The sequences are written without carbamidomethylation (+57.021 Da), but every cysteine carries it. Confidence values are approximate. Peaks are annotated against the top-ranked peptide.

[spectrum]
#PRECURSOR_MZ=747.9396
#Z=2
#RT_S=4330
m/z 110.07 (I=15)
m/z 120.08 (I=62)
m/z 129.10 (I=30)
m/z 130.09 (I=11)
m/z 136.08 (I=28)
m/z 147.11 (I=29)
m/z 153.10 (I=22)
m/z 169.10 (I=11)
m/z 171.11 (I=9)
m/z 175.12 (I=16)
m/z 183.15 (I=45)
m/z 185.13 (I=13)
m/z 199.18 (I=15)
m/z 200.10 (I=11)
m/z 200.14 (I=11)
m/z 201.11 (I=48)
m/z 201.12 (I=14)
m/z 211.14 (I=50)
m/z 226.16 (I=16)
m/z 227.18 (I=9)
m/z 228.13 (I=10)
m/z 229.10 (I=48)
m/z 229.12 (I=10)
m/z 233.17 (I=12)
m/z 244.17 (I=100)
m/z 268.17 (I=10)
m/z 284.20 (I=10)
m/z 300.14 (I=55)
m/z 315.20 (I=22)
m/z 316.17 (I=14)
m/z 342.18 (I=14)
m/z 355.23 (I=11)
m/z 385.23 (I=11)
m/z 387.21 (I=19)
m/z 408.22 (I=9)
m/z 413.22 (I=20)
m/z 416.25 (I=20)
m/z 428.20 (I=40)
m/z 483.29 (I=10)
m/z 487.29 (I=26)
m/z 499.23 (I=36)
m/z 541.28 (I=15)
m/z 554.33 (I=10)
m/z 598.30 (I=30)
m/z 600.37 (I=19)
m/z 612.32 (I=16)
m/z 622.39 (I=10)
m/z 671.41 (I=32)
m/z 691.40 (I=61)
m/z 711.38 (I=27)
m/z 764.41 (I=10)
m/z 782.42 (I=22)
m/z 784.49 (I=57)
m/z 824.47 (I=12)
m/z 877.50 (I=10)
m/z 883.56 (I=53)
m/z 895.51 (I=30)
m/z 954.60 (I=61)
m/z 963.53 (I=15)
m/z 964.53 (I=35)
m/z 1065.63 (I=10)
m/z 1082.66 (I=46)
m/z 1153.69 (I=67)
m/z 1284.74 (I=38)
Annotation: 147.11 y1 +K; 244.17 y2 +P; 315.20 y3 +A; 416.25 y4 +T; 487.29 y5 +A; 600.37 y6 +I; 671.41 y7 +A; 784.49 y8 +L; 883.56 y9 +V; 954.60 y10 +A; 1082.66 y11 +Q; 1153.69 y12 +A; 1284.74 y13 +M; 691.40 y14(2+) +P; 211.14 b2 +IP; 342.18 b3 +M; 413.22 b4 +A; 541.28 b5 +Q; 612.32 b6 +A; 711.38 b7 +V; 824.47 b8 +L; 895.51 b9 +A; 129.10 y1-H2O; 130.09 y1-NH3; 226.16 y2-H2O; 1065.63 y11-NH3; 877.50 b9-H2O; 183.15 a2; 385.23 a4; 169.10 internal AP; 171.11 internal AV; 185.13 internal LA; 200.10 internal AQ; 201.11 internal PM-CO; 229.10 internal PM; 284.20 internal AVL; 300.14 internal PMA; 355.23 internal AVLA; 428.20 internal PMAQ; 499.23 internal PMAQA; 598.30 internal PMAQAV
Candidate: IPMAQAVLAIATAPK
ID confidence: 99%
Competing matches: none
Modifications: none | Cleavages seen: 14 of 14 | Species: Dehalobacter restrictus

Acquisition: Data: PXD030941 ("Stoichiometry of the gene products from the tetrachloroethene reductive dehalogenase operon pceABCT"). The material is from Dehalobacter restrictus. The digestion used trypsin. Instrument: Orbitrap Exploris 480; fragmentation: HCD.